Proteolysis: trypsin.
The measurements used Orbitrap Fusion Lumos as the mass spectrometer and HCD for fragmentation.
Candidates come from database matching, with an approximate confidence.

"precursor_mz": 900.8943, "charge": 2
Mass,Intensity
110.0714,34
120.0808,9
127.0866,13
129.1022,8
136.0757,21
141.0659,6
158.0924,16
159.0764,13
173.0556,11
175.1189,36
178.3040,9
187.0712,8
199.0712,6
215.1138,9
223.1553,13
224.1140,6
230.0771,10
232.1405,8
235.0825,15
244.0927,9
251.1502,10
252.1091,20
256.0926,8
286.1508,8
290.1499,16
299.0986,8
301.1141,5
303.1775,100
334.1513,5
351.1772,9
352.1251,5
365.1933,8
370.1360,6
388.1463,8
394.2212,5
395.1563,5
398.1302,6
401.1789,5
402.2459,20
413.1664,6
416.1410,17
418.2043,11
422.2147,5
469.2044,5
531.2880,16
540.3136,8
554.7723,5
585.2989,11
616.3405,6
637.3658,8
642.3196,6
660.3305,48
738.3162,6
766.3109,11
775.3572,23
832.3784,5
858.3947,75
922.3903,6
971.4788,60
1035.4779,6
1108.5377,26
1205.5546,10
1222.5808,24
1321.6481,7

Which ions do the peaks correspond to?
303.1775: y3 | 858.3947: y8-CH4SO | 971.4788: y9-CH4SO | 660.3305: y6 | 175.1189: y1 | 110.0714: immonium H | 1108.5377: y10-CH4SO | 1222.5808: y11-CH4SO | 775.3572: y7 | 252.1091: int. NH | 416.1410: b5 | 531.2880: y5 | 158.0924: y1-NH3 | 159.0764: int. N[+0.9840]A-CO | 223.1553: int. HL-CO | 418.2043: y4 | 766.3109: b8 | 173.0556: b2 | 251.1502: int. HL | 230.0771: b3 | 244.0927: int. GN[+0.9840]A | 215.1138: y2-NH3 | 351.1772: int. VNH | 388.1463: a5 | 286.1508: y3-NH3 | 232.1405: y2 | 365.1933: int. NHL | 187.0712: int. N[+0.9840]A | 1321.6481: y12-CH4SO | 922.3903: y8 | 738.3162: a8 | 224.1140: int. NH-CO | 642.3196: y6-H2O | 1035.4779: y9 | 398.1302: b5-H2O | 401.1789: y4-NH3 | 301.1141: int. GGN[+0.9840]A | 422.2147: int. AVNH

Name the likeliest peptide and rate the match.
DGGN[+0.9840]AVNHLM[+15.9949]DELDAGR (prob. 0.95)

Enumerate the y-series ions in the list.
y1, y2, y3, y4, y5, y6, y7, y8 and y9.